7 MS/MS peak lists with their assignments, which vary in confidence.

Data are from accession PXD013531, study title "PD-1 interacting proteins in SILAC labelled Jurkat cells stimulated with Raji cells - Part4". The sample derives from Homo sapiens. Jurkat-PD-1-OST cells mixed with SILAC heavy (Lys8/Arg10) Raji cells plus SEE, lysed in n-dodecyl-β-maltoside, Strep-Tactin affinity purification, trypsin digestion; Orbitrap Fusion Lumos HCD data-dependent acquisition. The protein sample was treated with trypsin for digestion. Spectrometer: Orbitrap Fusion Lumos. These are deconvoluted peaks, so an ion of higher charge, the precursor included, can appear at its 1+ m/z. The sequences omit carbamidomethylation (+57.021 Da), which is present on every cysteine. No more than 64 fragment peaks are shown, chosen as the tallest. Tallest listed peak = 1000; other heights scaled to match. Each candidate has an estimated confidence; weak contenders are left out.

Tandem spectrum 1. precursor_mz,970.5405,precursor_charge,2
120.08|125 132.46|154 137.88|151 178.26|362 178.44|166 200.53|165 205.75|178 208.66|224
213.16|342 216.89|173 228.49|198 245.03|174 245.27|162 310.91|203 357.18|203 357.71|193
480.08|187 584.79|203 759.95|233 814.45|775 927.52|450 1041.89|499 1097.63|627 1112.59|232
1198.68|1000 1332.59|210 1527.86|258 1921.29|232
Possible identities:
1. EALVDTLTGILSPVQEVR (probable)
Modifications: none | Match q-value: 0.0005 | Organism: Homo sapiens
Fragment matches:
y11	1198.68
y7	814.45
y10	1097.63
y8	927.52
y14	1527.86
internal VQE	357.18

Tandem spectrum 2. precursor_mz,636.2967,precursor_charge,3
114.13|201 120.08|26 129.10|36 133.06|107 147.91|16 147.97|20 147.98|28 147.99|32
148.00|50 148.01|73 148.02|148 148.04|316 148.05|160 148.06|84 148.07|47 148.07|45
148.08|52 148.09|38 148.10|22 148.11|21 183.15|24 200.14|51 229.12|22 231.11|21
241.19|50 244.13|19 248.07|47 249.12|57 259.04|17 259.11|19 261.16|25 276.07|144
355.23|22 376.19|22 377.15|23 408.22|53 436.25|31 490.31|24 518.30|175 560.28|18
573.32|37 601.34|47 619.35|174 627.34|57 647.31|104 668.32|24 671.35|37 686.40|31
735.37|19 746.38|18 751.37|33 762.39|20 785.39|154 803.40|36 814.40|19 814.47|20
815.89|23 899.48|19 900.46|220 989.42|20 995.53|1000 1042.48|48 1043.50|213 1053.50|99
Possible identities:
1. EFEEESKQPGVSEQQR (probable)
Modifications: none | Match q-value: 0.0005 | Organism: Homo sapiens
Fragment matches:
y8	900.46
y7-H2O	785.39
y5	647.31
a2	249.12
y7	803.40
y13++	751.37
imm. F	120.08
y14++	815.89
b8-H2O	989.42
b2-H2O	259.11
y4	560.28
y6	746.38

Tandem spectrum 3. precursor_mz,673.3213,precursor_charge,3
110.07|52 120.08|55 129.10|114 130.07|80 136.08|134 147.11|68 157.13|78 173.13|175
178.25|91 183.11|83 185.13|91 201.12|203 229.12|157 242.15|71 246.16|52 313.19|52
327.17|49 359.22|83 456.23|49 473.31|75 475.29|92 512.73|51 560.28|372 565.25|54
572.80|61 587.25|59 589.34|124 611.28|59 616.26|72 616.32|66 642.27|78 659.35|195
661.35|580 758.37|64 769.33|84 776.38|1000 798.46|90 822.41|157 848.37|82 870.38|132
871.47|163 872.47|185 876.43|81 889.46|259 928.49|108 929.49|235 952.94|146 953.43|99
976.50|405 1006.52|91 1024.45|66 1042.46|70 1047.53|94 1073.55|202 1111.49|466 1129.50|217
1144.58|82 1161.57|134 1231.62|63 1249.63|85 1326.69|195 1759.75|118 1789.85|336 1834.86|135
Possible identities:
1. LDGSCHVTTASLDGETNLK (secure)
Modifications: only the fixed ones | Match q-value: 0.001 | Organism: Homo sapiens
Fragment matches:
y7	776.38
y6	661.35
b11-H2O	1111.49
y9	976.50
y17	1789.85
y8	889.46
b11	1129.50
a2	201.12
b2	229.12
y18++	952.94
b8	870.38
y1-H2O	129.10
y10	1047.53
y4	475.29
y12	1249.63
b7	769.33
b10	1042.46
y1	147.11
b10-H2O	1024.45
y12-H2O++	616.32
y7-H2O	758.37
y12-H2O	1231.62
b11++	565.25
imm. H	110.07
b10-H2O++	512.73

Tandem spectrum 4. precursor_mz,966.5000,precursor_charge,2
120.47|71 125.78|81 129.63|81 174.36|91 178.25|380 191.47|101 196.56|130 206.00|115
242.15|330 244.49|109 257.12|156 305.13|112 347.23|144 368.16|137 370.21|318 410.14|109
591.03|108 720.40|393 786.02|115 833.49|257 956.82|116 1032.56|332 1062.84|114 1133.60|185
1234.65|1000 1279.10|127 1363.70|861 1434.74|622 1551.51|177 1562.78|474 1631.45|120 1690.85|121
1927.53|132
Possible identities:
1. IQQQAETTSEELGAVTVK (probable)
Modifications: none | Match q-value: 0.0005 | Organism: Homo sapiens
Fragment matches:
y12	1234.65
y13	1363.70
y14	1434.74
y15	1562.78
y10	1032.56
b2	242.15
b3	370.21
y11	1133.60
internal QQ	257.12
y3	347.23
y16	1690.85

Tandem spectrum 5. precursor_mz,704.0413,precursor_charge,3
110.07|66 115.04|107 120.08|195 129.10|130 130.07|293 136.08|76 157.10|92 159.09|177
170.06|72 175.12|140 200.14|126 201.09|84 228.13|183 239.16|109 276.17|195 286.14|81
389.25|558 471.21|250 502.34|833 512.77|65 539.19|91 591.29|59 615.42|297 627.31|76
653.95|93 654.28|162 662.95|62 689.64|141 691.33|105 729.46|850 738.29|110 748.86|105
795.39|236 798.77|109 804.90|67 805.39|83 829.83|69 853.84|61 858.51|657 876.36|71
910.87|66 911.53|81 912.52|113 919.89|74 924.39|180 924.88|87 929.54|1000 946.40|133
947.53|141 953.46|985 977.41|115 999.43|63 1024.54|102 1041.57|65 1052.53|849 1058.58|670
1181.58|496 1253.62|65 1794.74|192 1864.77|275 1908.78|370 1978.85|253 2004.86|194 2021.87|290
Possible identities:
1. WFHPNITGVEAENLLLTR (secure)
Modifications: none | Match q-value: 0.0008 | Organism: Homo sapiens
Fragment matches:
y8	929.54
b8	953.46
y6	729.46
b9	1052.53
y4	502.34
y9	1058.58
y7	858.51
y3	389.25
b10	1181.58
y5	615.42
b3	471.21
b6	795.39
imm. F	120.08
y2	276.17
internal NI	228.13
imm. W	159.09
y1	175.12
internal GV-CO	129.10
internal NI-CO	200.14
y8-NH3	912.52
b12++	691.33
a9	1024.54
internal GV	157.10
internal EA	201.09
y8-H2O	911.53
internal GVE	286.14
b14++	804.90
imm. H	110.07
b10++	591.29

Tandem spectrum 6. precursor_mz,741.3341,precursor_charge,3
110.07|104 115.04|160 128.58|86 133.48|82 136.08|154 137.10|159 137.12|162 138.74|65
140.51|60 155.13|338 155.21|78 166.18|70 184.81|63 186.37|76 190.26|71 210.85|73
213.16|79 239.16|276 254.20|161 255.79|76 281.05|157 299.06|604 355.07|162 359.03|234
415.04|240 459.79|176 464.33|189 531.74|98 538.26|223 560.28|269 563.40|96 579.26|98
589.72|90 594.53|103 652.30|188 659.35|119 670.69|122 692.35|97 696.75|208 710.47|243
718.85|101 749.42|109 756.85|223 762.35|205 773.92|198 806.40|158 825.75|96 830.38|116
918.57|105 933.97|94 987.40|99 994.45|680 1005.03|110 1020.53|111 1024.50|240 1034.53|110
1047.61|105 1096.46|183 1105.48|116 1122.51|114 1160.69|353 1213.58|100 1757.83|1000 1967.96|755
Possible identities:
1. EEQGNQTAELQGMNIDSETK (probable)
Modifications: none | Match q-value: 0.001 | Organism: Homo sapiens
Fragment matches:
y9	994.45
y7	806.40
y10-NH3	1105.48
y10	1122.51
b9	987.40
y5	579.26
y6	692.35

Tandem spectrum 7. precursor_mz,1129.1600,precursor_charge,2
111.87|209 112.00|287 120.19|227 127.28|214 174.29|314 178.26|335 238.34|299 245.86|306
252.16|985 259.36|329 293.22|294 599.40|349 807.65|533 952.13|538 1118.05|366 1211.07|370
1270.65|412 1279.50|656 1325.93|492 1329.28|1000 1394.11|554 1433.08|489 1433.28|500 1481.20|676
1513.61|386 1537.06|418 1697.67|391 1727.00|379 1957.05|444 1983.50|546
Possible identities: unknown